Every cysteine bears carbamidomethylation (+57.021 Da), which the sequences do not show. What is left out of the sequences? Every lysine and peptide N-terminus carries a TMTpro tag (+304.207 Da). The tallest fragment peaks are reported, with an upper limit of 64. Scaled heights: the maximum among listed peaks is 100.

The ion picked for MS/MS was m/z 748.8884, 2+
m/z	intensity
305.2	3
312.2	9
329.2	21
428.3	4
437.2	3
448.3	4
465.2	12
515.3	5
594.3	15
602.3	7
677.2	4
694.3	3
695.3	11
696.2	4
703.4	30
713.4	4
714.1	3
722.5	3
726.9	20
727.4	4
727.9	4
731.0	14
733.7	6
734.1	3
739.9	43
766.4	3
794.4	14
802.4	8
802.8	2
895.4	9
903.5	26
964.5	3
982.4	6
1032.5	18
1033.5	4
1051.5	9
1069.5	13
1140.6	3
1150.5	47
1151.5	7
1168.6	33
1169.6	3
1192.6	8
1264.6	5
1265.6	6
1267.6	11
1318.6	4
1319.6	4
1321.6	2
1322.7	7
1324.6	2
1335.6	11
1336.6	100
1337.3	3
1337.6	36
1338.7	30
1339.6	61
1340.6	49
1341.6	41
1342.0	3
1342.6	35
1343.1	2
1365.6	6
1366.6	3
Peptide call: CETVTSSVPGR (confidence 0.99)
Modifications: only the fixed ones | Cleavages seen: 10 of 10 | Protein: FAD-binding domain-containing protein (KY5_0682c, A0A291Q1T5) | Position in protein: 148-158 | Measured neutral mass: 1495.762 Da | Residues whose order the peaks leave open: none
Annotation: y3-NH3 312.2; y3 329.2; y4 428.3; a1 437.2; b1 465.2; y5 515.3; b2 594.3; y6 602.3; b3-H2O 677.2; b3 695.3; b3 iso1 696.2; y7 703.4; parent-H2O 2+ 739.9; a4 766.4; b4 794.4; y8 802.4; b5 895.4; y9 903.5; b6-H2O 964.5; b6 982.4; y10 1032.5; y10 iso1 1033.5; b7-H2O 1051.5; b7 1069.5; a8 1140.6; b8-H2O 1150.5; b8-H2O iso1 1151.5; b8 1168.6; b8 iso1 1169.6; b9 1265.6; b10 1322.7

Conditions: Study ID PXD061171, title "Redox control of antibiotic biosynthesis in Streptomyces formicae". The sample is from Streptomyces formicae. Experimental condition: material: whole-cell biomass; medium: SFM agar; time: 5 days growth. For digestion, trypsin was used. Fragmentation by CID; spectra measured on Orbitrap Eclipse. Fragment m/z values are accurate only to about 0.5.